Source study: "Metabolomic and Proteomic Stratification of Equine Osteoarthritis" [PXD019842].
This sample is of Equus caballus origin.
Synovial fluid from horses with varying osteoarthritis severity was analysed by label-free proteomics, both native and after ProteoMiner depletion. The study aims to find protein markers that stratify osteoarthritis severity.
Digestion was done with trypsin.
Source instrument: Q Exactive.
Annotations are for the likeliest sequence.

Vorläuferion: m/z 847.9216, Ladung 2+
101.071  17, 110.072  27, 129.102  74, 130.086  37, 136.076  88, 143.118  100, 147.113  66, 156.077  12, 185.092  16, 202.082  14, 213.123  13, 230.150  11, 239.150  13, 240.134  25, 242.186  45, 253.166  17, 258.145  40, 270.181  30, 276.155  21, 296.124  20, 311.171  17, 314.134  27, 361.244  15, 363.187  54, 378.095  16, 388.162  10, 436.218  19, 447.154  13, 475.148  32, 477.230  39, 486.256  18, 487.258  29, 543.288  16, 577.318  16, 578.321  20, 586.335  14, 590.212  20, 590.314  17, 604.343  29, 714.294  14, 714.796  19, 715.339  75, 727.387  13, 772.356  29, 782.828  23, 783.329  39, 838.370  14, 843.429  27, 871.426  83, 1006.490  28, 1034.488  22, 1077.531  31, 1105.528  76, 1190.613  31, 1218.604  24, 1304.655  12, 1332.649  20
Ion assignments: y1 +K 147.11, y2 +E 276.16, y3 +S 363.19, y4 +N 477.23, y5 +L 590.31, b4 543.29, b6 +GD 715.34, b7 +G 772.36, b8 +V 871.43, b8++ 436.22, b9 +Y 1034.49, b10 +A 1105.53, b11 +L 1218.60, b12 +N 1332.65, y1-H2O 129.10, y1-NH3 130.09, y2-H2O 258.15, b2-NH3 253.17, a8 843.43, a9 1006.49, a10 1077.53, a11 1190.61, a12 1304.66, internal NS 202.08, Imm-Y 136.08
Suggested sequence: LRSE(cam)GDGVYALNSEK, probability 45%; alternatively LRSEGD(cam)GVYALNSEK, probability 10%; alternatively (cam)-LRSEGDGVYALNSEK, probability 10%; alternatively something unlisted, probability 35%